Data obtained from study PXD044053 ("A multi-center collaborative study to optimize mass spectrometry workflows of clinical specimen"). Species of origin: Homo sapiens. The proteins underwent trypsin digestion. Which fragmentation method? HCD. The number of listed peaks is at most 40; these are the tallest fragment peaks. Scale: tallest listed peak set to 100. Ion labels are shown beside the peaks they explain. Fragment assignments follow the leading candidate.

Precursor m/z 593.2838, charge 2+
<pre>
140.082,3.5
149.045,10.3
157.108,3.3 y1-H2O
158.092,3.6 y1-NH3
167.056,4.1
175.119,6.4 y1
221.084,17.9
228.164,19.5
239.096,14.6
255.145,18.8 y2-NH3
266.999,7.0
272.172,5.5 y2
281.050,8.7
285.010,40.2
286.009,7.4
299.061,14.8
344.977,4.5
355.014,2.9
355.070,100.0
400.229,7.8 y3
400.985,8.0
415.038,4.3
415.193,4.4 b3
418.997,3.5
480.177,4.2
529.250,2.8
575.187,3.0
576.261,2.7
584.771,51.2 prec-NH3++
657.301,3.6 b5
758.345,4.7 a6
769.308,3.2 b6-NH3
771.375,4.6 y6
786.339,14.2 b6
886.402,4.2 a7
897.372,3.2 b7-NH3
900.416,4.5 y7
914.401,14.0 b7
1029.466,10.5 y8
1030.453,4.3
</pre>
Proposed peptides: {"REENQEQPR": "99%"}
Calculated mass: 1184.5534 Da
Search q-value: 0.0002
Source protein: SPARC-like protein 1 (SPARCL1, Q14515)
Taxon: Homo sapiens
Neutral mass: 1184.553 Da
Residues whose order the peaks leave open: N4-Q5